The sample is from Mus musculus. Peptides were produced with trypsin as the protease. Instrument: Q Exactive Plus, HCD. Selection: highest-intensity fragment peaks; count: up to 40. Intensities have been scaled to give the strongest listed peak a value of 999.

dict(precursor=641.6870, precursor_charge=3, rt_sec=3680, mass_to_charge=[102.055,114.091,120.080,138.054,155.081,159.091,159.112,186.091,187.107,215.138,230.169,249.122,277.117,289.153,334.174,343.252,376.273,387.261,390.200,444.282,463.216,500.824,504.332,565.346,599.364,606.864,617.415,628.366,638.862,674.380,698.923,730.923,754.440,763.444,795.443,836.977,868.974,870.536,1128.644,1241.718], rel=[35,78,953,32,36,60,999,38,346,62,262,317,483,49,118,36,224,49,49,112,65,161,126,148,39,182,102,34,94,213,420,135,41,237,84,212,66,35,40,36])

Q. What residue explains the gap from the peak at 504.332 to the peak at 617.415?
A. Peak-to-peak difference 113.083; matches leucine or isoleucine (L/I), residue mass 113.084.

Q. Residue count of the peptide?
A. A total of 14 residues.

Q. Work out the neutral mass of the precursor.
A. Multiplying (m/z − 1.00728) by 3 gives a neutral mass of 1922.039 Da.

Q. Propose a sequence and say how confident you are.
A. {"SVFEIAM[+15.9949]ELNRLQK[+229.1629]": "99%"}

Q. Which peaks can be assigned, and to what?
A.
mz,ion
102.055,Imm-E
120.080,Imm-F
159.112,a2+
187.107,b2+
230.169,cleaved tag
249.122,int(FE-CO)
277.117,int(FE)
334.174,b3+
376.273,y1+
387.261,y4++
390.200,int(FEI)
444.282,y5++
463.216,b4+
500.824,y6++
504.332,y2+
565.346,y7++
606.864,y8-CH4SO++
617.415,y3+
638.862,y8++
674.380,y9++
698.923,y10-CH4SO++
730.923,y10++
763.444,y11-CH4SO++
795.443,y11++
836.977,y12-CH4SO++
868.974,y12++
870.536,y5-NH3+